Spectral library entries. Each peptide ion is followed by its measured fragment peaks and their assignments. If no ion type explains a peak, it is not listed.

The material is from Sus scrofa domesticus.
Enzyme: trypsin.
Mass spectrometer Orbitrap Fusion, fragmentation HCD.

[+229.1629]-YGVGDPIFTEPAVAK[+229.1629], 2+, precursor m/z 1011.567
120.080 3 imm(F)
136.075 4 imm(Y)
169.097 3 int. PA
230.170 62 tag ion
365.238 9 a1
376.276 32 y1
393.233 15 b1
447.313 18 y2
450.255 16 b2
521.329 9 a3
546.382 10 y3
549.324 15 b3
588.304 5 int. PIFTE
606.346 6 b4
714.472 49 y5
721.373 100 b5
818.425 5 b6
843.513 7 y6
903.515 6 a7
931.510 9 b7
944.561 8 y7
1050.586 3 a8
1078.579 6 b8
1091.631 8 y8
1301.769 17 y10
1308.668 4 b10
Reliability: firm

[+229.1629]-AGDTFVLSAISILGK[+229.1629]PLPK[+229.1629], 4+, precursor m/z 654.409
120.081 41 imm(F)
173.128 7 int. LS-CO
183.112 11 int. LS-H2O
201.123 15 int. LS
230.170 78 tag ion
254.149 9 int. LSA-H2O
272.159 6 int. LSA
376.275 61 y1
415.286 27 int. GK[+229.1629]
473.255 29 b3
473.327 100 y2
520.865 11 y5++
528.369 22 int. LGK[+229.1629]
549.375 48 y6++
574.302 22 b4
586.412 6 y3
605.917 31 y7++
662.453 11 y8++
683.463 59 y4
693.373 8 a5
703.357 5 b5-H2O
705.974 26 y9++
706.475 28 y9++ 13C
721.370 90 b5
762.516 18 y10++
792.443 8 a6
798.036 6 y11++
798.533 8 y11++ 13C
820.437 78 b6
841.555 11 y12++
933.520 14 b7
1002.540 11 b8-H2O
1020.552 7 b8
1073.579 6 b9-H2O
1091.588 11 b9
1273.696 6 b11-H2O
Reliability: firm